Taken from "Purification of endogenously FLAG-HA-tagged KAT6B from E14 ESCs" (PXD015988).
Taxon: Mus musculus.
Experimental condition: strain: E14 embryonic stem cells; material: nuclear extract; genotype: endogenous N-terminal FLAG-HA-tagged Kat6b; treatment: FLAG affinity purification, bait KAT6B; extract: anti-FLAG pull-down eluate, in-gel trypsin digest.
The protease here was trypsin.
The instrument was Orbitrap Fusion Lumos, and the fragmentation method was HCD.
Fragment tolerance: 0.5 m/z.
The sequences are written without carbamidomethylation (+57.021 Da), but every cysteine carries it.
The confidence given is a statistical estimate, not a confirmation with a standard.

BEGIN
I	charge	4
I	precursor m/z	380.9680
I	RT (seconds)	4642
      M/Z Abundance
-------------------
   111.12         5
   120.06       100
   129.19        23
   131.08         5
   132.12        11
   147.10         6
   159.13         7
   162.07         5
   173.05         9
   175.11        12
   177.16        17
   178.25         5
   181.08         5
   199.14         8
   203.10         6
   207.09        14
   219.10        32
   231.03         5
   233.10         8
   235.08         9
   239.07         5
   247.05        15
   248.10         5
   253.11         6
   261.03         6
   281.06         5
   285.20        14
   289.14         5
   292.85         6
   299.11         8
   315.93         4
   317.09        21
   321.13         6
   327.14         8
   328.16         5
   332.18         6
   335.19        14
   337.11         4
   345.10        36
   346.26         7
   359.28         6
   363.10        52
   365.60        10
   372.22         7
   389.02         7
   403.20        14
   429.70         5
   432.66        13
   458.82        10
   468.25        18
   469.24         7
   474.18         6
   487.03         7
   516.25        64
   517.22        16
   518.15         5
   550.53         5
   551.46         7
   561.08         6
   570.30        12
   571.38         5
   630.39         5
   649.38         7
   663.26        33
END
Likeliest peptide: FSSVKPGTFPKPTK
Assignment confidence: 99%
Modifications: none | Theoretical neutral mass: 1519.8399 Da | Precursor error: +2.0 ppm | Intensity explained: 25% | Cleavages seen: 4 of 13 | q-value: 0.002 | Protein: Histone acetyltransferase KAT6B (Kat6b, Q8BRB7) | Position in protein: 80-93 | Taxon: Mus musculus | Observed mass: 1519.843 Da | Stretches of unproven order: F1-S2, S3-F9, P10-K11, P12-T13
Peak identities:
Imm-F	120.06
y1	147.10
y3^2	173.05
a2	207.09
b2	235.08
y3	345.10
b4-18 or b8^2	403.20
y5	570.30
y5 13C	571.38